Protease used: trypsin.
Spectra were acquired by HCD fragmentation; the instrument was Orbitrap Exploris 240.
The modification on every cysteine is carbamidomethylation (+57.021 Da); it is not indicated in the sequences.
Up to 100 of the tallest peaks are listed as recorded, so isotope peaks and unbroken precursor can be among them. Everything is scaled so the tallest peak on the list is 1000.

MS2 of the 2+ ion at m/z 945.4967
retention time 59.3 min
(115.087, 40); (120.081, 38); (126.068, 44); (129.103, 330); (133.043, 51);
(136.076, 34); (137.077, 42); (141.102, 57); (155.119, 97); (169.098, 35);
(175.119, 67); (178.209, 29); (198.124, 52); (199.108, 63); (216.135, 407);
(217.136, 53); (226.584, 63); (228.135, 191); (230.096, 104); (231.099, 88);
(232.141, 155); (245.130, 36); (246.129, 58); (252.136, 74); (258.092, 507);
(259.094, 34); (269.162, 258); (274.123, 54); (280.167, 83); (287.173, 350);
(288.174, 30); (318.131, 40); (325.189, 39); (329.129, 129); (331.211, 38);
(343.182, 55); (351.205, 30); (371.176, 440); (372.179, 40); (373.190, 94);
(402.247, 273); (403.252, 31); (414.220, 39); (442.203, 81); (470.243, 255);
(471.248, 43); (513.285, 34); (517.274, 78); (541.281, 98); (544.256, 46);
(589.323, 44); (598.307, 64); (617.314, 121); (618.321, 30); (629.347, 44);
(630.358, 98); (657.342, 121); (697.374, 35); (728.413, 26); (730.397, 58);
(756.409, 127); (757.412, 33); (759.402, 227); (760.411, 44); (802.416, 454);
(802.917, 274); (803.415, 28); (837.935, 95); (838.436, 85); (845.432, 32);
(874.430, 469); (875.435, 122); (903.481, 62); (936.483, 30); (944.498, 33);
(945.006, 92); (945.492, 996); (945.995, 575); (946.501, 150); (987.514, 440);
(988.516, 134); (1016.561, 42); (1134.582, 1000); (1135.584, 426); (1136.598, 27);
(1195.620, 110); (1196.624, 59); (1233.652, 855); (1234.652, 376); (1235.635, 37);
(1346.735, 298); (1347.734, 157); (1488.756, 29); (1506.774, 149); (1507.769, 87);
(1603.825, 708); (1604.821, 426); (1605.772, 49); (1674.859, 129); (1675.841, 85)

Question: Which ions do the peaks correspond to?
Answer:
175.119	y1 +R
232.141	y2 +G
331.211	y3 +V
402.247	y4 +A
517.274	y5 +D
630.358	y6 +I
759.402	y7 +E
874.430	y8 +D
987.514	y9 +I
1134.582	y10 +F
1233.652	y11 +V
1346.735	y12 +I
1506.774	y13 +C
1603.825	y14 +P
802.416	y14++
1674.859	y15 +A
837.935	y15++
216.135	b2 +SK
287.173	b3 +A
544.256	b5 +PC
657.342	b6 +I
756.409	b7 +V
903.481	b8 +F
1016.561	b9 +I
1488.756	b13
198.124	b2-H2O
199.108	b2-NH3
269.162	b3-H2O
629.347	a6
728.413	a7
936.483	prec-H2O++
945.492	prec++
141.102	int. AP-CO
169.098	int. AP
228.135	int. AVG
230.096	int. PC-CO
246.129	int. CI-CO
258.092	int. PC
274.123	int. CI
329.129	int. APC
371.176	int. PCI
373.190	int. CIV
470.243	int. PCIV
471.248	int. IDEI
617.314	int. PCIVF
730.397	int. PCIVFI
120.081	immonium F
133.043	immonium C(cam)
217.136	b2 iso1
259.094	int. PC iso1
288.174	b3 iso1
372.179	int. PCI iso1
403.252	y4 iso1
618.321	int. PCIVF iso1
757.412	b7 iso1
760.411	y7 iso1
802.917	y14++ iso1
803.415	y14++ iso2
838.436	y15++ iso1
875.435	y8 iso1
945.995	prec++ iso1
946.501	prec++ iso2
988.516	y9 iso1
1135.584	y10 iso1
1136.598	y10 iso2
1234.652	y11 iso1
1347.734	y12 iso1
1507.769	y13 iso1
1604.821	y14 iso1

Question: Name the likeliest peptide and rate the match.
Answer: SKAPCIVFIDEIDAVGR
Certainty: confident

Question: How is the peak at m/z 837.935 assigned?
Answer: The ion observed at m/z 837.935 is y15++. It represents the last 15 residues (APCIVFIDEIDAVGR), charge 2+.

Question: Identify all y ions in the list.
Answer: y1, y2, y3, y4, y5, y6, y7, y8, y9, y10, y11, y12, y13, y14 and y15.

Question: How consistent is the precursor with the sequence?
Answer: The calculated value is m/z 945.4931, and the resulting error is +3.8 ppm.